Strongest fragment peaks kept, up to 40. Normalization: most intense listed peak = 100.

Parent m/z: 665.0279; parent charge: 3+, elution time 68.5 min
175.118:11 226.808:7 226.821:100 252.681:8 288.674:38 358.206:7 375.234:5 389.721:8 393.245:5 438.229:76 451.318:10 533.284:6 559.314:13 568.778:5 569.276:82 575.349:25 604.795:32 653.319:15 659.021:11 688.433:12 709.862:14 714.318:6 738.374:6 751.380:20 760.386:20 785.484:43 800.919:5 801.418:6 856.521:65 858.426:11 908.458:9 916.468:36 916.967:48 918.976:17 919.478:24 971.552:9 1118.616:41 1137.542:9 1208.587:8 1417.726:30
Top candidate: (+304.21)-RDPSDFDAPITVLSR
Chance of being right: 99%
Runners-up: none
Chemical formula: C81[13C]7H142N22[15N]2O28; Precursor mass error: +0.9 ppm; Share of listed intensity explained: 68%; Cleavages seen: 10 of 14; From protein: Uncharacterized protein (Bd0086, Q6MRJ3); Organism: Bdellovibrio bacteriovorus; Measured neutral mass: 1992.062 Da; Order not fixed by the main ion series: R1-D2, P3-D5, L13-S14
What each peak is:
175.118 11 y1
226.808 7 ?
226.821 100 ?
252.681 8 ?
288.674 38 b2^2
358.206 7 y3-NH3
375.234 5 y3
389.721 8 ?
393.245 5 y7^2
438.229 76 b5^2
451.318 10 ?
533.284 6 ?
559.314 13 b2-NH3
568.778 5 ?
569.276 82 b7^2
575.349 25 y5
604.795 32 b8^2
653.319 15 b9^2
659.021 11 p-H2O^3
688.433 12 y6
709.862 14 b10^2
714.318 6 ?
738.374 6 ?
751.380 20 b11-H2O^2
760.386 20 b11^2
785.484 43 y7
800.919 5 b12-H2O^2
801.418 6 b12-H2O^2 iso1
856.521 65 y8
858.426 11 b5-NH3
908.458 9 ?
916.468 36 ?
916.967 48 ?
918.976 17 ?
919.478 24 ?
971.552 9 y9
1118.616 41 y10
1137.542 9 b7
1208.587 8 b8
1417.726 30 y13

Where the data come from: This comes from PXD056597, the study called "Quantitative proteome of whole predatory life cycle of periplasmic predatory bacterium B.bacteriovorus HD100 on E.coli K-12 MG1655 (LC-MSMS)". The sample originates from Bdellovibrio bacteriovorus HD100. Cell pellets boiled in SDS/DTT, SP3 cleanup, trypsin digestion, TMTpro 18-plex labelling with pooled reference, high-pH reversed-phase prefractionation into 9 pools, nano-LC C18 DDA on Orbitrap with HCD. Sample conditions: strain: HD100 and K-12 MG1655; material: cell pellet; genotype: wild type; medium: Ca/HEPES buffer. The protein sample was treated with trypsin for digestion. Which instrument? Orbitrap Fusion Lumos.